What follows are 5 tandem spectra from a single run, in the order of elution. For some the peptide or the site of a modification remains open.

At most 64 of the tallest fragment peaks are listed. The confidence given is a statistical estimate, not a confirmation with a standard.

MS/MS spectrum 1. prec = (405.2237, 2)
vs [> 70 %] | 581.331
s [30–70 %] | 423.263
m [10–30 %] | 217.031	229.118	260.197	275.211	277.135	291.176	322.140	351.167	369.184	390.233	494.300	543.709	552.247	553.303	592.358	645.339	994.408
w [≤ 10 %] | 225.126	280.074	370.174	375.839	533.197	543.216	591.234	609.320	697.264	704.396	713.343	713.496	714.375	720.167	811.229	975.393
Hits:
* EVSAYIK [0.75]
Marked peaks: 260.20 -> y2, 423.26 -> y3, 494.30 -> y4, 581.33 -> y5, 229.12 -> b2, 322.14 -> int. SAY

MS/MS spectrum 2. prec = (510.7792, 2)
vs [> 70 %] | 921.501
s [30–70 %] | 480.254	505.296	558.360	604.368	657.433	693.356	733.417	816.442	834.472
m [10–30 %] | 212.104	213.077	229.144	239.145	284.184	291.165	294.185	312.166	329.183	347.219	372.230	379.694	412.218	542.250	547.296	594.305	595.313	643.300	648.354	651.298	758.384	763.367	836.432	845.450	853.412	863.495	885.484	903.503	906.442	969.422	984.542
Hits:
* VSTEVTLSGK [0.90]
Cleavages seen: 6 of 9
Marked peaks: 291.17 -> y3, 505.30 -> y5, 604.37 -> y6, 733.42 -> y7, 834.47 -> y8, 921.50 -> y9, 816.44 -> y8-H2O

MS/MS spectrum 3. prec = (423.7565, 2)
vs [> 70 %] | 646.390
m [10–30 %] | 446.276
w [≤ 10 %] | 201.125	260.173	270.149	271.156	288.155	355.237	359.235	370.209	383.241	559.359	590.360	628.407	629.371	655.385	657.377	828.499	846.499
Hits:
* TVSKNVAK [0.60]
Marked peaks: 559.36 -> y5, 646.39 -> y6, 201.13 -> b2, 288.16 -> b3, 629.37 -> b6, 270.15 -> b3-H2O

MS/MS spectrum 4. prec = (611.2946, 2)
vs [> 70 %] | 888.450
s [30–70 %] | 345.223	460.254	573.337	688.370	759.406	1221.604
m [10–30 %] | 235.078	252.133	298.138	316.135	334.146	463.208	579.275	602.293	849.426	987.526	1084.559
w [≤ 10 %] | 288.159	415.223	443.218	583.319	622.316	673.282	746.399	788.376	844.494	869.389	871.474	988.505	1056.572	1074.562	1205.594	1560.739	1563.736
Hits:
* M[+15.9949]DDATVLDAVR [0.85]
Cleavages seen: 5 of 10
Marked peaks: 345.22 -> y3, 460.25 -> y4, 573.34 -> y5, 844.49 -> y8, 1074.56 -> y10, 235.08 -> a2, 602.29 -> precursor-H2O 2+

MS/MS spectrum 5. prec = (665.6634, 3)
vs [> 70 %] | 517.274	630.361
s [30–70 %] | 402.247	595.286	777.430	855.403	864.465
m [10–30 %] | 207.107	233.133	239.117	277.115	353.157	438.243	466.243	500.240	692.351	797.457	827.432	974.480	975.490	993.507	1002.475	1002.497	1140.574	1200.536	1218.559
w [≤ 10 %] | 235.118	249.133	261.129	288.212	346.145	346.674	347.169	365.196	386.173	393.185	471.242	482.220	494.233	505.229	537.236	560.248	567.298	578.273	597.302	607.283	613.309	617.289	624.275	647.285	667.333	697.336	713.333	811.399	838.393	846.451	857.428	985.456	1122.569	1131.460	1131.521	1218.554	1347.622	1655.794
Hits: none found

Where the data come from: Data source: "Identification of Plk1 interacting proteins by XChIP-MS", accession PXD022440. Source species: Xenopus laevis. The study asks which chromatin-bound and nuclear proteins interact with Polo-like kinase 1 during unperturbed DNA replication in Xenopus egg extracts. Sperm nuclei replicated in extract for 15 or 60 minutes were cross-linked, their chromatin was sheared, and it was immunoprecipitated with anti-Plk1 or pre-immune control serum before shotgun proteomics. Sample conditions: material: chromatin immunoprecipitate from sperm nuclei replicated in egg extract; extract: formaldehyde cross-linked chromatin immunoprecipitation, in-gel tryptic digest. Proteolysis was carried out with trypsin. Acquired on TripleTOF 4600.